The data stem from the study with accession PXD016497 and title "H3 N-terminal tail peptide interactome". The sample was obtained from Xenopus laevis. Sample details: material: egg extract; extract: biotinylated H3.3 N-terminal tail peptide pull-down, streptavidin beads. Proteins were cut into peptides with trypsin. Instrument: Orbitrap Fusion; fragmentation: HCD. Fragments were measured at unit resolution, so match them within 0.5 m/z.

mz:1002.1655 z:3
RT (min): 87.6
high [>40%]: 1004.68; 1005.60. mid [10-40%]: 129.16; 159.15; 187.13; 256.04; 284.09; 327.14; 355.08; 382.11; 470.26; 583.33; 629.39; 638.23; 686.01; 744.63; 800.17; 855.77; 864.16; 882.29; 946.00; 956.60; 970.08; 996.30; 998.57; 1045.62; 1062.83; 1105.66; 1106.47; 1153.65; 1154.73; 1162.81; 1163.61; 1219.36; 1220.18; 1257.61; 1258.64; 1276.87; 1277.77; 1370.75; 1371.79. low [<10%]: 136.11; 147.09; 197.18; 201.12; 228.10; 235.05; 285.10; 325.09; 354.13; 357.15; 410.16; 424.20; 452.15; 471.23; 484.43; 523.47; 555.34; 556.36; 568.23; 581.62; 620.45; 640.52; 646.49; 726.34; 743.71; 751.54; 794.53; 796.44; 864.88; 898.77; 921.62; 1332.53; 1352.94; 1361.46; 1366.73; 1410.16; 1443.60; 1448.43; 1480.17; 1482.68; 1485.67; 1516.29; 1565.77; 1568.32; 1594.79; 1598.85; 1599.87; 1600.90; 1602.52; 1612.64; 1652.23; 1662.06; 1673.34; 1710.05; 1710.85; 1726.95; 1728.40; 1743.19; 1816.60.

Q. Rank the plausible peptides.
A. SVS(+79.97)VDLNSDPALQIDIPDALSERDKVK (fairly high)

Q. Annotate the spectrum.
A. {"129.16": "y1-H2O", "147.09": "y1", "159.15": "a2", "187.13": "b2", "228.10": "y2-H2O", "256.04": "b3-H3PO4", "354.13": "b3", "355.08": "b4-H3PO4", "470.26": "b5-H3PO4", "523.47": "y9²⁺", "568.23": "b5", "583.33": "b6-H3PO4 or b11²⁺", "629.39": "y11²⁺", "686.01": "y12²⁺", "743.71": "y13²⁺", "751.54": "b14-H2O²⁺", "800.17": "y14²⁺", "864.16": "y15²⁺", "882.29": "b8", "1004.68": "y18²⁺", "1045.62": "y9", "1105.66": "y20²⁺", "1153.65": "y21-H2O²⁺", "1162.81": "y21²⁺", "1219.36": "y22²⁺", "1257.61": "y11", "1276.87": "y23²⁺", "1370.75": "y12", "1371.79": "y12+i", "1485.67": "y13", "1598.85": "y14", "1599.87": "y14+i", "1726.95": "y15"}

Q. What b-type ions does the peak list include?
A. b2, b3, b5 and b8.

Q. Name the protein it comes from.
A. Sorting nexin (snx5.S, A0A1L8G1U3), residues 34 to 60; it is shared, with other genes numbering 2.

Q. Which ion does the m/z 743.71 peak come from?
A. m/z 743.71 corresponds to y13²⁺, i.e. the last 13 residues (DIPDALSERDKVK), charge 2+.

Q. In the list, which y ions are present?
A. y1, y9, y11, y12, y13, y14, y15, y18, y20, y21, y22 and y23.